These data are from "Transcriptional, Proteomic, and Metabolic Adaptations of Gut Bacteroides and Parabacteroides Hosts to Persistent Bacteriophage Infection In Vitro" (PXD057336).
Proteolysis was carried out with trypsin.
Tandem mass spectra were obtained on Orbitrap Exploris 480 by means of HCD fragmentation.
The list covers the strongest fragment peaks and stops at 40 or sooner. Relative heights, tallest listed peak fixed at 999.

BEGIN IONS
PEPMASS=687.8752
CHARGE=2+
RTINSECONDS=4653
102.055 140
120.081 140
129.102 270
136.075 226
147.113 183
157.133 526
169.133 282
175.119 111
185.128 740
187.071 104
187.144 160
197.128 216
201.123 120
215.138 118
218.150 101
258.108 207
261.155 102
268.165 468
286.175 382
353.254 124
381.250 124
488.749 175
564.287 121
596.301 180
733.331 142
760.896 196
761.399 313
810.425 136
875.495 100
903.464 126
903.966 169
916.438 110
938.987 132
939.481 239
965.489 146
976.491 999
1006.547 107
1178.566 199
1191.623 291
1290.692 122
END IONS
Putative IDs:
* IATIPGTFGAAMPK: 90%
Formula: C63H103N15O17S
Theoretical neutral mass: 1373.7377 Da
Error: -1.4 ppm
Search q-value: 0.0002
Stretches of unproven order: I1-A2, P5-P13
Ion assignments:
  147.113 y1
  976.491 y10
  488.749 y10++
  185.128 b2
  286.175 b3
  129.102 y1-H2O
  268.165 b3-H2O
  381.250 b4-H2O
  157.133 a2
  187.144 internal TI-CO
  197.128 internal TI-H2O
  215.138 internal TI
  120.081 imm F